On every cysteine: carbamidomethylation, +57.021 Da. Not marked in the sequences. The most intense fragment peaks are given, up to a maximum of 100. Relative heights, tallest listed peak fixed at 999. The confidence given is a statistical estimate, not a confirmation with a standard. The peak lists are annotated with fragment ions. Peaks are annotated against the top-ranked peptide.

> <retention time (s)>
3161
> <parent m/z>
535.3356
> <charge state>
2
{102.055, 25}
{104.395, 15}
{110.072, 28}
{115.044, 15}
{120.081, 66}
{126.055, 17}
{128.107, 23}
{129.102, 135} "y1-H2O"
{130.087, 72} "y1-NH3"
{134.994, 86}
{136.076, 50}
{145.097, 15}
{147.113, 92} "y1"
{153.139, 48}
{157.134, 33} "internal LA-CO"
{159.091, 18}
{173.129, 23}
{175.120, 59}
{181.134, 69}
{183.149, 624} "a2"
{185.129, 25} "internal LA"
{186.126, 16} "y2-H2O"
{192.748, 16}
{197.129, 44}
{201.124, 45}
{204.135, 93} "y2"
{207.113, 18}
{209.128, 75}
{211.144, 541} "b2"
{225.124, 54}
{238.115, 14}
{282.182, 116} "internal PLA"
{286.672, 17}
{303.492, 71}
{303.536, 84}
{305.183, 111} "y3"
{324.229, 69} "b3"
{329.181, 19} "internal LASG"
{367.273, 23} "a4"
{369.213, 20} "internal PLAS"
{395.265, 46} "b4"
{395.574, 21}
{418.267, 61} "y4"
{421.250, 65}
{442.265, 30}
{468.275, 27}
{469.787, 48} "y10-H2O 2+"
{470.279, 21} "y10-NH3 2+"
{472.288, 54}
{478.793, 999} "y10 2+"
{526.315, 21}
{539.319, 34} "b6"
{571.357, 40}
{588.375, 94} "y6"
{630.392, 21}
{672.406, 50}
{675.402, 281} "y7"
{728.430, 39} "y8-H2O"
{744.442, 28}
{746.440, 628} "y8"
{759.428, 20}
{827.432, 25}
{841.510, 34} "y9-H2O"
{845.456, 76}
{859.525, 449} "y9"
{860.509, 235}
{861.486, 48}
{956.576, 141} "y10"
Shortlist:
1. LPLASGLLTGK	near certain
Elemental formula: C49H88N12O14 | From protein: Aldo/keto reductase (KB449_23065, A0ABT6TM01) | Neutral mass: 1068.657 Da | Stretches of unproven order: none

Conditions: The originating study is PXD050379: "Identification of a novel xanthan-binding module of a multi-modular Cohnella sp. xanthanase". Organism of origin: Cohnella sp. Conditions of this sample: strain: 56 VKM B-36720; genome: JAZDQE000000000; material: culture supernatant (secretome); extract: in-gel tryptic digest. The proteins were cleaved with trypsin. Spectra from Q Exactive HF, fragmentation method HCD.